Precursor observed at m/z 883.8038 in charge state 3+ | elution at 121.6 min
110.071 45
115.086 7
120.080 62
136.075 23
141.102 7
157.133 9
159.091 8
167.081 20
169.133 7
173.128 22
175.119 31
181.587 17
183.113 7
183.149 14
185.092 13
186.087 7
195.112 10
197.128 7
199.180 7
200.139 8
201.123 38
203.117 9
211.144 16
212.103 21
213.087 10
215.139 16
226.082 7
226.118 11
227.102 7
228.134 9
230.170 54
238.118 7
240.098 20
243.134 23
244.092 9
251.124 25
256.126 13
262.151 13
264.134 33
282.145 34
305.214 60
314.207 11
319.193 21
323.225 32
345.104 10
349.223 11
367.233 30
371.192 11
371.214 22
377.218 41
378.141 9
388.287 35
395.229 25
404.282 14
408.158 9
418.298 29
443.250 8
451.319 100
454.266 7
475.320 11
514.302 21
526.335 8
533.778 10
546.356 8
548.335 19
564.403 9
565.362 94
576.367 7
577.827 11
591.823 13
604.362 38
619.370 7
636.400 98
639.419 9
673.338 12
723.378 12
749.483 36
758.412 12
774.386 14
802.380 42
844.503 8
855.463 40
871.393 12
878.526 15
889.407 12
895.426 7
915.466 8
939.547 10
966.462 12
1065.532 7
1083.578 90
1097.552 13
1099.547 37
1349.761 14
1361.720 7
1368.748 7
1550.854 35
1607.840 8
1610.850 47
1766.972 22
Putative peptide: SLIEQC(cam)SAPLPPSIFMELANK(tmtpro) (confidence 99%)
Protein's organism: Mus musculus; Observed mass: 2648.390 Da; Order not fixed by the main ion series: S1-L2, Q5-A8, P9-L10, P11-M16
Annotation: y1 = 451.319, y2 = 565.362, y3 = 636.400, y4 = 749.483, y5 = 878.526, y11 = 1550.854, b2 = 201.123, b3 = 314.207, b4 = 443.250, b8 = 889.407, b10 = 1099.547, y2-17 = 548.335, y3-17 = 619.370, b2-18 = 183.113, b8-18 = 871.393, a2 = 173.128, int PPS-18 = 264.134, int PPS = 282.145, int IEQ = 371.192, int LPPS = 395.229, int FME = 408.158, int PPSIFM = 673.338, immonium F = 120.080, whole tag = 305.214

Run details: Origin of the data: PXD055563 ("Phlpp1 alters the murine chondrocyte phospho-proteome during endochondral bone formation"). The analysed material came from Mus musculus. Sample conditions: material: chondrocytes; extract: total protein (unenriched); fraction: 08. Digestion of the proteins employed trypsin. Acquisition instrument: Orbitrap Fusion Lumos.